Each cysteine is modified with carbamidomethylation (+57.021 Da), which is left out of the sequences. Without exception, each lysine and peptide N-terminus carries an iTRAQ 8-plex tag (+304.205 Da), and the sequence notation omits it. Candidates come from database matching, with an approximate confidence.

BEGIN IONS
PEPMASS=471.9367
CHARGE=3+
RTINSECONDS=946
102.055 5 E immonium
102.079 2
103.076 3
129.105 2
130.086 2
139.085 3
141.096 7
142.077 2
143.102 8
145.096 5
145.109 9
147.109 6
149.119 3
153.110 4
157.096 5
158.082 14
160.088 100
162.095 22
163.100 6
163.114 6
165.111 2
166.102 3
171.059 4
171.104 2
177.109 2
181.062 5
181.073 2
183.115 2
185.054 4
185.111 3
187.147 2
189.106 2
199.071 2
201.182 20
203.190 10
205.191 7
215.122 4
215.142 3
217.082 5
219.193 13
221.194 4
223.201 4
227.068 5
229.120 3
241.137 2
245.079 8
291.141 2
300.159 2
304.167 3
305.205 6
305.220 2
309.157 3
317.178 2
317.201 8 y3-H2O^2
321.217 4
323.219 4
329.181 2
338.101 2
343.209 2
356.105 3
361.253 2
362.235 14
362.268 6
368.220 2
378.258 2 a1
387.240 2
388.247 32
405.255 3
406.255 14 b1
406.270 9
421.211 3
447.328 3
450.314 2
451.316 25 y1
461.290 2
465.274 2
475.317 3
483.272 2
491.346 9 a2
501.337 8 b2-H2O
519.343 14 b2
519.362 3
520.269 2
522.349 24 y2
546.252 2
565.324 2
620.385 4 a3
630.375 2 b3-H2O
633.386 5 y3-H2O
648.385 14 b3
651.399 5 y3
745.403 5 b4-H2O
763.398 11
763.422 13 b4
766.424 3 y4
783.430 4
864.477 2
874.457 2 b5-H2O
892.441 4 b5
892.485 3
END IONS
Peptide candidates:
* TLEDEAK (99%)
Modified residues: only the fixed ones
Source protein: Myosin-9 (Myh9, Q8VDD5)
Position in protein: 1175-1181

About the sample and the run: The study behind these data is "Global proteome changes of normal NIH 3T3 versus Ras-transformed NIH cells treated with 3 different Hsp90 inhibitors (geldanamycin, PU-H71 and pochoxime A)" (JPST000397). Taxon: Mus musculus. Sample conditions: material: cultured fibroblast cells; time: 24 h treatment; medium: DMEM with 10% fetal bovine serum; mixed in run: normal NIH-3T3 and Ras-transformed NIH-3T3 cells treated with vehicle (DMSO), geldanamycin, PU-H71 or pochoxime A. Protease used: trypsin. Acquisition was done on TripleTOF 5600.